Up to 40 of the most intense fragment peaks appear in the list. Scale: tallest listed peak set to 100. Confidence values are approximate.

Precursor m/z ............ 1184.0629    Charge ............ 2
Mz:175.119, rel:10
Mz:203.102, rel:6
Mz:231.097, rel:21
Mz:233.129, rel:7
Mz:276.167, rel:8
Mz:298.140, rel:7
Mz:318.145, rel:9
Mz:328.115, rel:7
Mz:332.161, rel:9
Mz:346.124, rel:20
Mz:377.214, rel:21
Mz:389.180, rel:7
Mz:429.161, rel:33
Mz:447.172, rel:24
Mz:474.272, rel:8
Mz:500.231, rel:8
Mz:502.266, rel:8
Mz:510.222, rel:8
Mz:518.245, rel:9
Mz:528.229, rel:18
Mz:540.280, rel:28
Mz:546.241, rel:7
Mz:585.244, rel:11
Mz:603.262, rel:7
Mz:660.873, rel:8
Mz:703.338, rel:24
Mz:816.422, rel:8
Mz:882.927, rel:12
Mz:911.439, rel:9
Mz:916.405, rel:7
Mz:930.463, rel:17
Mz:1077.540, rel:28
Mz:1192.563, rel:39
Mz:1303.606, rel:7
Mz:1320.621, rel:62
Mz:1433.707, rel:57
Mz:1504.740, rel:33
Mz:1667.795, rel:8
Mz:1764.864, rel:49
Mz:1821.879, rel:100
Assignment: TEDTVGPYALQDFNLYYTTR
Certainty: secure
Modifications: none
Calculated monoisotopic mass: 2366.1067 Da
Mass error: +1.9 ppm
Intensity explained: 93%
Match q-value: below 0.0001
Protein: Glutamine-dependent NAD(+) synthetase (nadE, A0A3G8M791)
Protein positions: 558-577
Measured neutral mass: 2366.111 Da
Residues the ladder does not order: T1-E2
Explained peaks:
Mz:175.119, rel:10, assignment:y1
Mz:203.102, rel:6, assignment:a2
Mz:231.097, rel:21, assignment:b2
Mz:233.129, rel:7, assignment:n/a
Mz:276.167, rel:8, assignment:y2
Mz:298.140, rel:7, assignment:n/a
Mz:318.145, rel:9, assignment:internal GPY
Mz:328.115, rel:7, assignment:b3-H2O
Mz:332.161, rel:9, assignment:internal PYA
Mz:346.124, rel:20, assignment:b3
Mz:377.214, rel:21, assignment:y3
Mz:389.180, rel:7, assignment:internal GPYA
Mz:429.161, rel:33, assignment:b4-H2O
Mz:447.172, rel:24, assignment:b4
Mz:474.272, rel:8, assignment:n/a
Mz:500.231, rel:8, assignment:n/a
Mz:502.266, rel:8, assignment:n/a
Mz:510.222, rel:8, assignment:n/a
Mz:518.245, rel:9, assignment:a5
Mz:528.229, rel:18, assignment:b5-H2O
Mz:540.280, rel:28, assignment:y4
Mz:546.241, rel:7, assignment:b5
Mz:585.244, rel:11, assignment:b6-H2O
Mz:603.262, rel:7, assignment:b6
Mz:660.873, rel:8, assignment:n/a
Mz:703.338, rel:24, assignment:y5
Mz:816.422, rel:8, assignment:y6
Mz:882.927, rel:12, assignment:y14^2+
Mz:911.439, rel:9, assignment:y15^2+
Mz:916.405, rel:7, assignment:b9-H2O
Mz:930.463, rel:17, assignment:y7
Mz:1077.540, rel:28, assignment:y8
Mz:1192.563, rel:39, assignment:y9
Mz:1303.606, rel:7, assignment:y10-NH3
Mz:1320.621, rel:62, assignment:y10
Mz:1433.707, rel:57, assignment:y11
Mz:1504.740, rel:33, assignment:y12
Mz:1667.795, rel:8, assignment:y13
Mz:1764.864, rel:49, assignment:y14
Mz:1821.879, rel:100, assignment:y15

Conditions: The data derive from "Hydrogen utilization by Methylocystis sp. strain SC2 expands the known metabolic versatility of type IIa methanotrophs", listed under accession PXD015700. The origin of the sample is Methylocystis hydrogenophila. Conditions of this sample: strain: SC2; material: cells. Digestion: trypsin. Acquisition was done on Q Exactive.